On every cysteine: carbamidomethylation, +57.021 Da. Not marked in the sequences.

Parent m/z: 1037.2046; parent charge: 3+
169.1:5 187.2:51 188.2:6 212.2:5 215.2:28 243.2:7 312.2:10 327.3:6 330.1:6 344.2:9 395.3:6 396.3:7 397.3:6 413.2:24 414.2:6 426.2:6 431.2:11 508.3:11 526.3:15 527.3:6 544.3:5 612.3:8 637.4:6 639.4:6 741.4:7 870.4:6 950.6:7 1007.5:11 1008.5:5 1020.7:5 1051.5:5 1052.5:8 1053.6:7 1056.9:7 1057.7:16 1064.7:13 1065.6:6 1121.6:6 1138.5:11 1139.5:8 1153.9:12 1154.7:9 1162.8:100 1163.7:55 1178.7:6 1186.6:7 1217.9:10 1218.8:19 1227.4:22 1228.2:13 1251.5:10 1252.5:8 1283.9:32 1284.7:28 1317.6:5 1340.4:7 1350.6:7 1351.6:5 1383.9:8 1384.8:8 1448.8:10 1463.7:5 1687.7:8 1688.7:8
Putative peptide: TIESILEPVAQQISHLVIMHEEGEVDGK(+8.01), 99%
Matched intensity: 59% | Species: Homo sapiens | Order not shown by the fragments: T1-I2, P8-V9, A10-H15, G23-E24, G27-K28
Identified fragments:
1162.8	y21(2+)
187.2	a2
1283.9	y23(2+)
215.2	b2
413.2	b4-H2O
1227.4	y22(2+)
526.3	b5-H2O
1064.7	y19(2+)
1138.5	y10
1007.5	y9
431.2	b4
1251.5	y11
344.2	b3
612.3	y6
1383.9	y25(2+)
1052.5	b19(2+)
1139.5	y10 iso1
1252.5	y11 iso1
1350.6	y12
741.4	y7
1340.4	y24(2+)
1121.6	y10-NH3
414.2	b4-H2O iso1
327.3	y3
870.4	y8
426.2	y4
639.4	b6-H2O
527.3	b5-H2O iso1
1351.6	y12 iso1
1008.5	y9 iso1
212.2	y2
544.3	b5
1463.7	y13

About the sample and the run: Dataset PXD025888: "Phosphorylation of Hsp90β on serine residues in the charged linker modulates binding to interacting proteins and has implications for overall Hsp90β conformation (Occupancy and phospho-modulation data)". Taxonomy: Homo sapiens. Mass spectrometer: Orbitrap Fusion. Low-resolution MS/MS; allow 0.5 m/z on fragment masses.